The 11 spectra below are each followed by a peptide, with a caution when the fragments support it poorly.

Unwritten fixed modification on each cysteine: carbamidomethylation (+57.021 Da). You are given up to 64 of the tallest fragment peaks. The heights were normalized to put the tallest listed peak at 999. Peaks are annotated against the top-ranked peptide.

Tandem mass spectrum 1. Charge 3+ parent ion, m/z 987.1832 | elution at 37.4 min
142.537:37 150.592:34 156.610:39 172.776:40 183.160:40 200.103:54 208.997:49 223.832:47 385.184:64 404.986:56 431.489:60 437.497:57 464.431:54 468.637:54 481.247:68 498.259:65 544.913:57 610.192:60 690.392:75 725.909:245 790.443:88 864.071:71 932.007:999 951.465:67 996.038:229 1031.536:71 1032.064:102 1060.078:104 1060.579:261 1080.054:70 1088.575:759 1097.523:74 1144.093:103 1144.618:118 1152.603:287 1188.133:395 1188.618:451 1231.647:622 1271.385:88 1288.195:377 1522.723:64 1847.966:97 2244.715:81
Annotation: {"b2": 200.103, "b4": 385.184, "b5-NH3": 481.247, "b5": 498.259, "y13++": 690.392, "y14++": 725.909, "y7": 790.443, "y18++": 932.007, "b11-H2O": 951.465, "y19++": 996.038, "y21++": 1060.078, "y22-NH3++": 1080.054, "y22++": 1088.575, "b12": 1097.523, "y23-NH3++": 1144.093, "y23++": 1152.603, "y24++": 1188.133, "y25++": 1231.647, "y26++": 1288.195}
Ranking:
* AQGQLSAQGGAQPSVEAPAAPRPTATQLTR - 0.90
Modifications: none
From protein: Mitochondrial glutamate carrier 1 (SLC25A22, Q9H936)

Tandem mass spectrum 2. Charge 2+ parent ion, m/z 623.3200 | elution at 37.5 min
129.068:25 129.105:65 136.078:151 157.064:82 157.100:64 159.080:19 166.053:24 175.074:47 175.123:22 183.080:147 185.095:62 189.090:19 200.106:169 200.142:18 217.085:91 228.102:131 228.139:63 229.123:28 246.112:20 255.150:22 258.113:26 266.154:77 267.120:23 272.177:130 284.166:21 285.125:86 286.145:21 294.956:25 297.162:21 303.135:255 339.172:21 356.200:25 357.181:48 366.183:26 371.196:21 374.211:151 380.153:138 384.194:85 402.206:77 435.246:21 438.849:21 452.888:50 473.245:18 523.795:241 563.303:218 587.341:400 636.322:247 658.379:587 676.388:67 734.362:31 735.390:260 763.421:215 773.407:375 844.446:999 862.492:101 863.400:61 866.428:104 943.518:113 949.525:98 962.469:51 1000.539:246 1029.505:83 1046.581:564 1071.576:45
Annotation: {"AG internal": 129.068, "GV-CO internal": 129.105, "b2-H2O": 157.064, "GV internal": 157.100, "SA internal": 159.080, "b2": 175.074, "y1": 175.123, "b3-H2O": 228.102, "AGV internal": 228.139, "b3": 246.112, "y2-NH3": 255.150, "ADA internal": 258.113, "y2": 272.177, "b4-H2O": 285.125, "VAD internal": 286.145, "b4": 303.135, "VADA internal": 357.181, "a5": 374.211, "b5-H2O": 384.194, "b5": 402.206, "b6": 473.245, "y5": 587.341, "y6": 658.379, "y7": 773.407, "y8": 844.446, "y9": 943.518, "y10": 1000.539, "y11": 1071.576}
Ranking:
* SSAGVADAPAFPR - 0.99
Modifications: none
From protein: Calcium-binding and spermatid-specific protein 1 (CABS1, Q96KC9)

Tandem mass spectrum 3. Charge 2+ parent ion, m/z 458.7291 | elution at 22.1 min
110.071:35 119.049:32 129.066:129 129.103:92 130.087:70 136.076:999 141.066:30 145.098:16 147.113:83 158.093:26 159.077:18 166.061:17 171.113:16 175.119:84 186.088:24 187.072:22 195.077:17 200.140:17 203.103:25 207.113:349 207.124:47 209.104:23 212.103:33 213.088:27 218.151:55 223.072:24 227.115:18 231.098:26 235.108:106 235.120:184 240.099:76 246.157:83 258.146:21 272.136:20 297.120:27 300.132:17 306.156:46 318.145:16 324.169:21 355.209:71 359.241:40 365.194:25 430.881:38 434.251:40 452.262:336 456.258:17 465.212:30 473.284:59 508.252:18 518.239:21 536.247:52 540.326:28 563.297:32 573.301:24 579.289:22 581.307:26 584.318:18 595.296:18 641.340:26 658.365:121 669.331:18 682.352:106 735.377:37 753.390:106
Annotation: {"immonium H": 110.071, "y1-H2O": 129.103, "y1-NH3": 130.087, "immonium Y": 136.076, "y1": 147.113, "y2-H2O": 200.140, "TE-CO internal": 203.103, "a2": 207.113, "PH-CO internal": 207.124, "HA internal": 209.104, "TE-H2O internal": 213.088, "y2": 218.151, "TE internal": 231.098, "b2": 235.108, "PH internal": 235.120, "PHA internal": 306.156, "b3-H2O": 318.145, "y3": 355.209, "y4-H2O": 434.251, "y4": 452.262, "TEPH internal": 465.212, "y5-H2O": 563.297, "y5": 581.307, "y6": 682.352, "y7-H2O": 735.377, "y7": 753.390}
Ranking:
* YATEPHAK - 0.99
Modifications: none
From protein: Troponin I, cardiac muscle (TNNI3, P19429)

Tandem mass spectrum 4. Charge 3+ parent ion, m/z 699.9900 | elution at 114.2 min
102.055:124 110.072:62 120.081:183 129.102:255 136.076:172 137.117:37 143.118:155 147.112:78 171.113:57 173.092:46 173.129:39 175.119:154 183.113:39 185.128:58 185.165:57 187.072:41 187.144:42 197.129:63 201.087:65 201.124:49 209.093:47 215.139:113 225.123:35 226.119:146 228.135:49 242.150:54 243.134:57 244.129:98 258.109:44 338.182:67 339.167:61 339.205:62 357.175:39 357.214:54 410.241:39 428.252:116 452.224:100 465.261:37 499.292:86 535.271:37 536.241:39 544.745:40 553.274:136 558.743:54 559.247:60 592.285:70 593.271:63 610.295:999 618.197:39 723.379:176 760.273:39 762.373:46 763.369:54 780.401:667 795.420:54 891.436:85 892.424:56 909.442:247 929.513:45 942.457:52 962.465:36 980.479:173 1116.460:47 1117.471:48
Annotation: {"immonium E": 102.055, "immonium Y": 136.076, "GL-CO internal": 143.118, "GL internal": 171.113, "AE-CO internal": 173.092, "y1": 175.119, "LA internal": 185.128, "EG internal": 187.072, "AE internal": 201.087, "GLG internal": 228.135, "AEG internal": 258.109, "y2": 338.182, "y3": 452.224, "y4-NH3": 536.241, "y4": 553.274, "y5-H2O": 592.285, "y5-NH3": 593.271, "y5": 610.295, "y6": 723.379, "y7-NH3": 763.369, "y7": 780.401, "y8-H2O": 891.436, "y8-NH3": 892.424, "y8": 909.442, "y9-H2O": 962.465, "y9": 980.479}
Ranking:
* KLAACLEGN(+0.98)CAEGLGTNYR - 0.80
* KLAACLEGNCAEGLGTNYR picked at isotope +1 - 0.10
A deamidated peptide is hard to tell from a heavier isotope of the unmodified one.
From protein: Prothrombin (F2, P00734)
Likely also present: ELNVM(+15.99)FIETSAK (2+), giving y1 147.112, b2 243.134, b3 357.175, y5 535.271, y7 795.420, y8 942.457

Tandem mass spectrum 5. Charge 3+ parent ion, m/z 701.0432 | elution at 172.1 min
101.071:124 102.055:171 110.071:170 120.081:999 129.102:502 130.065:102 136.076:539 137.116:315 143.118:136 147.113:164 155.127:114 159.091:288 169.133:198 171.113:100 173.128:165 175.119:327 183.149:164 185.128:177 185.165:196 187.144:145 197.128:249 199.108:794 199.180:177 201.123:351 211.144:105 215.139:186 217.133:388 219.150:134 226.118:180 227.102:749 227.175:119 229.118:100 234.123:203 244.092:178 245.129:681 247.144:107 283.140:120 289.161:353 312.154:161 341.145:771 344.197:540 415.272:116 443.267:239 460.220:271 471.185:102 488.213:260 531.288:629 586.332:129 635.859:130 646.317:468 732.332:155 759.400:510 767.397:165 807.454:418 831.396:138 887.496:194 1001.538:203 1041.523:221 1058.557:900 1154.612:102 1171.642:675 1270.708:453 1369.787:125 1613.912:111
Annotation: {"immonium E": 102.055, "immonium F": 120.081, "LG-CO internal": 143.118, "LG internal": 171.113, "y1": 175.119, "a2": 199.108, "ID-CO internal": 201.123, "FP-CO internal": 217.133, "FV-CO internal": 219.150, "b2": 227.102, "ID internal": 229.118, "EN internal": 244.092, "FP internal": 245.129, "FV internal": 247.144, "y2": 289.161, "b3": 341.145, "PFV internal": 344.197, "PFVV internal": 443.267, "a4": 460.220, "b4-NH3": 471.185, "b4": 488.213, "y4": 531.288, "y11++": 635.859, "y5": 646.317, "b6": 732.332, "y6": 759.400, "y14++": 807.454, "b7": 831.396, "y7": 887.496, "y8": 1001.538, "y9-NH3": 1041.523, "y9": 1058.557, "y10-NH3": 1154.612, "y10": 1171.642, "y11": 1270.708, "y12": 1369.787, "y14": 1613.912}
Ranking:
* PENFPFVVLGNKIDLENR - 0.99
Modifications: none
From protein: Ras-related protein Rab-7a (RAB7A, P51149)

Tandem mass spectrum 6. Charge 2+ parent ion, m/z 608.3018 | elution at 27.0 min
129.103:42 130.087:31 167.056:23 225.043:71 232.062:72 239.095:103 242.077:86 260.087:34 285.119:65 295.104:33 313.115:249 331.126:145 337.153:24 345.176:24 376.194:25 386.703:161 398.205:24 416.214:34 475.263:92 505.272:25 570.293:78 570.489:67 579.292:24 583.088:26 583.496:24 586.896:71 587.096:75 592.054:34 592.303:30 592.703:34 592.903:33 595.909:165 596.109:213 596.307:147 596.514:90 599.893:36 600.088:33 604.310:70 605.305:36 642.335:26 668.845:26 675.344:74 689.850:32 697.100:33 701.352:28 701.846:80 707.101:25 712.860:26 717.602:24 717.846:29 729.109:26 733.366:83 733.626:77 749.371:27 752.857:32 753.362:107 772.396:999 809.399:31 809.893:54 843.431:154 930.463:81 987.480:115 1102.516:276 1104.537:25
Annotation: {"N(+0.98)GS-H2O internal": 242.077, "N(+0.98)GS internal": 260.087, "N(+0.98)GSA internal": 331.126, "y3": 376.194, "y7++": 386.703, "y4": 475.263, "y5": 604.310, "y6": 675.344, "y7": 772.396, "y8": 843.431, "y9": 930.463, "y10": 987.480, "y11": 1102.516}
Ranking:
* IN(+0.98)GSAPAEVNSR - 0.99
Modifications: deamidation on N2
From protein: Sodium/potassium/calcium exchanger 5 (SLC24A5, Q71RS6)

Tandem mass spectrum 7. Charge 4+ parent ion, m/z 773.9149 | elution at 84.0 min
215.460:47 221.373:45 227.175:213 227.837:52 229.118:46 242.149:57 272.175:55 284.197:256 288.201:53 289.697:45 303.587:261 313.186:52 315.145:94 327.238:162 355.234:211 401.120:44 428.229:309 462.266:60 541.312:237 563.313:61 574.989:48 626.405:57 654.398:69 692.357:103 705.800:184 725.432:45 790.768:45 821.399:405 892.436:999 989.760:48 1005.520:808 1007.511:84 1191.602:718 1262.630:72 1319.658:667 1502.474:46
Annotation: {"IL internal": 227.175, "LGA internal": 242.149, "ILG internal": 284.197, "y2": 288.201, "GAW internal": 315.145, "ILGA internal": 355.234, "LGAW internal": 428.229, "y4": 462.266, "y5": 563.313, "y6": 692.357, "y7": 821.399, "y8": 892.436, "y9": 1005.520, "y10": 1191.602, "y11": 1262.630, "y12": 1319.658}
Ranking:
* EKQ(+0.98)KEPFVFASVRILGAWLAEETSSLR - 0.70
* EKQKEPFVFASVRILGAWLAEETSSLR picked at isotope +1 - 0.20
A deamidated peptide is hard to tell from a heavier isotope of the unmodified one.
From protein: Neurochondrin (NCDN, Q9UBB6)

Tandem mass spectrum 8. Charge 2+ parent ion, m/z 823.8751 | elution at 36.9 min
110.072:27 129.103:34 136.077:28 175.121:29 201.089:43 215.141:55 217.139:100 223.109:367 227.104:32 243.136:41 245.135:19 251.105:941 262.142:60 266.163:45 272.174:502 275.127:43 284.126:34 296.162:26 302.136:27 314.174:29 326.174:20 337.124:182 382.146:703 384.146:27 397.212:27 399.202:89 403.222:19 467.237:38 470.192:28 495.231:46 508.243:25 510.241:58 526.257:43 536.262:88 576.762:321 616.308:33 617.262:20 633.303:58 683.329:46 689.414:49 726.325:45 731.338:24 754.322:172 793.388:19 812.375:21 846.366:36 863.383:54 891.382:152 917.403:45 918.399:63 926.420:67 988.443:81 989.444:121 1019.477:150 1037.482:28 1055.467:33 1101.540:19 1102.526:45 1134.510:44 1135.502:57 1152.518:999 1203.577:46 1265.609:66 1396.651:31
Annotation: {"immonium H": 110.072, "immonium Y": 136.077, "MI-CO internal": 217.139, "a2": 223.109, "PE internal": 227.104, "MI internal": 245.135, "b2": 251.105, "y2": 262.142, "HK internal": 266.163, "HH internal": 275.127, "b3": 382.146, "y3": 399.202, "HHK internal": 403.222, "a4": 467.237, "PENE internal": 470.192, "b4": 495.231, "y4": 536.262, "y9++": 576.762, "PENEF internal": 617.262, "y10++": 633.303, "y5": 683.329, "PENEFH internal": 754.322, "y6": 812.375, "y7": 926.420, "y8": 1055.467, "y9-H2O": 1134.510, "y9": 1152.518, "y10": 1265.609, "y11": 1396.651}
Ranking:
* SYMIPENEFHHKD - 0.99
Modifications: none
From protein: THO complex subunit 2 (THOC2, Q8NI27)

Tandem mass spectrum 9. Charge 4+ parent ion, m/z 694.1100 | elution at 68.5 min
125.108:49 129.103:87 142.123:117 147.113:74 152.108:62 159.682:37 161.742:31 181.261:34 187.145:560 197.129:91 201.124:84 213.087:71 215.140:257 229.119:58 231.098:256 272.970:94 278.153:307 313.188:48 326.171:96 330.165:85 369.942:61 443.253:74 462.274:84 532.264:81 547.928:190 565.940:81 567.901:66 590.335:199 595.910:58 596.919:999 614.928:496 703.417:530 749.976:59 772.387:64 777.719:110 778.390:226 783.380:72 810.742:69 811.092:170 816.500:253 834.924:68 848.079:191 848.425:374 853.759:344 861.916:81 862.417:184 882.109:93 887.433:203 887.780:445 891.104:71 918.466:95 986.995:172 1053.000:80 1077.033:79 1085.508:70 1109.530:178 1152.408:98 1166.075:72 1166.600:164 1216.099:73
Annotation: {"a2": 187.145, "b2-H2O": 197.129, "b2": 215.140, "b3-H2O": 326.171, "y20+++": 777.719, "y21+++": 810.742, "b15++": 848.425, "y22+++": 853.759, "y15++": 861.916, "y23+++": 887.433, "y16++": 918.466, "y17++": 986.995, "y19++": 1109.530, "y20++": 1166.075}
Ranking:
* LTEVLNMHLGCRLASIEM(+15.99)KRDGTI - 0.90
Modifications: oxidation on M18
From protein: Single-pass membrane and coiled-coil domain-containing protein 3 (SMCO3, A2RU48)

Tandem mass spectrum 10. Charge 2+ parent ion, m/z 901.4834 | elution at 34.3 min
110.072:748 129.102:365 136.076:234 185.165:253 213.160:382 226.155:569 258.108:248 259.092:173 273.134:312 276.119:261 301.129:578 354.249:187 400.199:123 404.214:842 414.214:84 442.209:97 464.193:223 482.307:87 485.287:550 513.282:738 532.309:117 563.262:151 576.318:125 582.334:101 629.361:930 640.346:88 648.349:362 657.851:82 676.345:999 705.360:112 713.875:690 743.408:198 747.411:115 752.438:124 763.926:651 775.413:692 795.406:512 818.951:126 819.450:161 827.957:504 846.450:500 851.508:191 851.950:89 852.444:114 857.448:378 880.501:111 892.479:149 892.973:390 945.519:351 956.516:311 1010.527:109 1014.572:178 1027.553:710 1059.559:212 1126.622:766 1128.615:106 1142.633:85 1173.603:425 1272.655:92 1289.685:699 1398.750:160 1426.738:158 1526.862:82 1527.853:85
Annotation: {"immonium H": 110.072, "immonium Y": 136.076, "a2": 185.165, "b2": 213.160, "PK internal": 226.155, "y2-H2O": 258.108, "y2-NH3": 259.092, "YH-CO internal": 273.134, "y2": 276.119, "YH internal": 301.129, "PKK internal": 354.249, "HYV internal": 400.199, "y3": 404.214, "LYH internal": 414.214, "YHY internal": 464.193, "PKKQ internal": 482.307, "a4": 485.287, "b4": 513.282, "y4": 532.309, "YHYV internal": 563.262, "y5": 629.361, "a5": 648.349, "b5": 676.345, "y12-NH3++": 705.360, "y12++": 713.875, "y6": 743.408, "b13++": 763.926, "b6": 775.413, "y13++": 795.406, "b14-H2O++": 818.951, "b14-NH3++": 819.450, "b14++": 827.957, "b7": 846.450, "y14++": 851.950, "y14++ isotope": 852.444, "y7": 857.448, "prec-H2O++": 892.479, "prec-NH3++": 892.973, "b8": 945.519, "y8": 956.516, "y9-NH3": 1010.527, "y9": 1027.553, "b9": 1059.559, "y10": 1126.622, "b10": 1173.603, "y11-NH3": 1272.655, "y11": 1289.685, "b12": 1398.750, "y12": 1426.738}
Ranking:
* VLYHYVAVNNPKKQE - 0.99
Modifications: none
From protein: Dolichyl-diphosphooligosaccharide--protein glycosyltransferase subunit 4 (OST4, P0C6T2)

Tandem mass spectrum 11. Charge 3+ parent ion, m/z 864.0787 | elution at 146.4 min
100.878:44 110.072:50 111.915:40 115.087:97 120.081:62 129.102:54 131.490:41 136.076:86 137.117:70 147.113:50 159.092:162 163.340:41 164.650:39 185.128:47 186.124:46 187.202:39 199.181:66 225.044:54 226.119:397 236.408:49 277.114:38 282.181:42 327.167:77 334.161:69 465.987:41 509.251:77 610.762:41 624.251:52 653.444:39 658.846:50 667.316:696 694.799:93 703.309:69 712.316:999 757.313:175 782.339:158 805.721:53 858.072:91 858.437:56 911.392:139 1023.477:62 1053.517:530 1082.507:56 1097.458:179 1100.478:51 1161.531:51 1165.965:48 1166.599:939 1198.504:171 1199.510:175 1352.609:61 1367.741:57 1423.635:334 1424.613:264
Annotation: {"immonium H": 110.072, "y1-H2O": 129.102, "immonium Y": 136.076, "y1": 147.113, "immonium W": 159.092, "AI internal": 185.128, "b2": 186.124, "PQ internal": 226.119, "AIP internal": 282.181, "PQT internal": 327.167, "y6++": 334.161, "y6": 667.316, "y12-H2O++": 703.309, "y12++": 712.316, "PQTWED internal": 757.313, "y7": 782.339, "prec-NH3+++": 858.072, "y8": 911.392, "b9": 1053.517, "y9": 1097.458, "b10": 1166.599, "y10": 1198.504, "y10 isotope": 1199.510, "y12": 1423.635}
Ranking:
* KGYIWNYGAIPQTWEDPGHNDK picked at isotope +1 - 0.90
Modifications: none
From protein: Inorganic pyrophosphatase (PPA1, Q15181)

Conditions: Species: Homo sapiens. Which fragmentation method? HCD.